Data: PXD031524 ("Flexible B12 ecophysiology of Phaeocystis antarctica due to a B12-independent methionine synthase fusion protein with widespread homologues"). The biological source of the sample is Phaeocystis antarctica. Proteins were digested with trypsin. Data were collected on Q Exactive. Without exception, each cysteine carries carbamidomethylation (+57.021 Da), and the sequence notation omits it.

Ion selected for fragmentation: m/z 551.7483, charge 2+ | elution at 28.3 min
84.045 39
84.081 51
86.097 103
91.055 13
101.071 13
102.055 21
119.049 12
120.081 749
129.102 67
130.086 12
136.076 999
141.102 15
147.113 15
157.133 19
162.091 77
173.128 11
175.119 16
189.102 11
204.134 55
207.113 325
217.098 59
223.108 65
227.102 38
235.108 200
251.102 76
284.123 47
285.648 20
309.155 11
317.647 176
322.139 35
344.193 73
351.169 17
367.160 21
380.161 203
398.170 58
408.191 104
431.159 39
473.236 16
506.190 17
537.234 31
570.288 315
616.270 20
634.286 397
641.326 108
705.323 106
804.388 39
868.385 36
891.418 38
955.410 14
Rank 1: FSYAPEGM[+15.9949]GK (99%)
Mods: oxidation on M8 | Molecular formula: C49H71N11O16S | Calculated mass: 1101.4801 Da | Share of listed intensity explained: 93% | Precursor neutral mass: 1101.482 Da | Order taken from the database: none
Fragment matches:
| m/z | ion |
|---|---|
| 136.08 | immonium Y |
| 120.08 | immonium F |
| 634.29 | y6 |
| 207.11 | a2 |
| 570.29 | y6-CH4SO |
| 380.16 | b3-H2O |
| 235.11 | b2 |
| 317.65 | y6++ |
| 641.33 | y7-CH4SO |
| 705.32 | y7 |
| 408.19 | y4 |
| 251.10 | int SY |
| 344.19 | y4-CH4SO |
| 129.10 | y1-H2O |
| 223.11 | int SY-CO |
| 217.10 | b2-H2O |
| 398.17 | b3 |
| 204.13 | y2 |
| 84.08 | immonium K-NH3 |
| 284.12 | int PEG |
| 431.16 | int PEGM[+15.9949] |
| 804.39 | y8-CH4SO |
| 84.05 | immonium E-H2O |
| 891.42 | y9-CH4SO |
| 227.10 | int PE |
| 868.39 | y8 |
| 322.14 | int SYA |
| 537.23 | y5 |
| 102.06 | immonium E |
| 616.27 | y6-H2O |
| 285.65 | y6-CH4SO++ |
| 351.17 | y3 |
| 473.24 | y5-CH4SO |
| 147.11 | y1 |
| 955.41 | y9 |
| 130.09 | y1-NH3 |